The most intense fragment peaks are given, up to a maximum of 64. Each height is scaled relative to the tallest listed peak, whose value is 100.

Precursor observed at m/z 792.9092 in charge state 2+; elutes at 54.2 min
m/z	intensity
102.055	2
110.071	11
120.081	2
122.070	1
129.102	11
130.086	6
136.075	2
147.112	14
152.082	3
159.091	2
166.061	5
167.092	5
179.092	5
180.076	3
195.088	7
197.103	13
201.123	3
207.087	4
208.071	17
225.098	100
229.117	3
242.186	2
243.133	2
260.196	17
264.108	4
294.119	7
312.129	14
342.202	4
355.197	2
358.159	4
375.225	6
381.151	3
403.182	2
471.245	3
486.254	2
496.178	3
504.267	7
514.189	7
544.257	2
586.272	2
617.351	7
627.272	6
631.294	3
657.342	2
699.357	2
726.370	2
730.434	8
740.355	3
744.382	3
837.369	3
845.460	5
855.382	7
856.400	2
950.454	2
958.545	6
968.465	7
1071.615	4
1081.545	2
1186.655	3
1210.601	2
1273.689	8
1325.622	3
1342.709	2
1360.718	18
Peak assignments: imm(E) 102.055, imm(H) 110.071, y1-H2O 129.102, y1-NH3 130.086, y1 147.112, a2 197.103, int DI-CO 201.123, b2-H2O 207.087, b2 225.098, int DI 229.117, y2-H2O 242.186, int LE 243.133, y2 260.196, b3-H2O 294.119, b3 312.129, int DIL 342.202, int LED 358.159, y3 375.225, b4-H2O 381.151, int SSDI 403.182, int DLLE 471.245, y4-H2O 486.254, b5-H2O 496.178, y4 504.267, b5 514.189, y5 617.351, b6 627.272, y6 730.434, b7 740.355, b8-H2O 837.369, y7 845.460, b8 855.382, b9-H2O 950.454, y8 958.545, b9 968.465, y9 1071.615, b10 1081.545, y10 1186.655, b11 1210.601, y11 1273.689, b12 1325.622, y12-H2O 1342.709, y12 1360.718
Proposed peptides: {"SHSSDILDLLEDLK": "very high, 99%"}
Mods: none
Molecular formula: C68H113N17O26
Theoretical neutral mass: 1583.8043 Da
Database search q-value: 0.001
Measured neutral mass: 1583.804 Da

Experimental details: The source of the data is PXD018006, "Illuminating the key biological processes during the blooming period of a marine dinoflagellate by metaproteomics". Organism of origin: Prorocentrum donghaiense. Sample details: material: cells (field phytoplankton); setting: coastal sea, dinoflagellate bloom area; extract: tryptic peptides, high-pH reversed-phase fraction. Digestion: trypsin. Peptides were fragmented with HCD and the spectra were recorded on Q Exactive HF.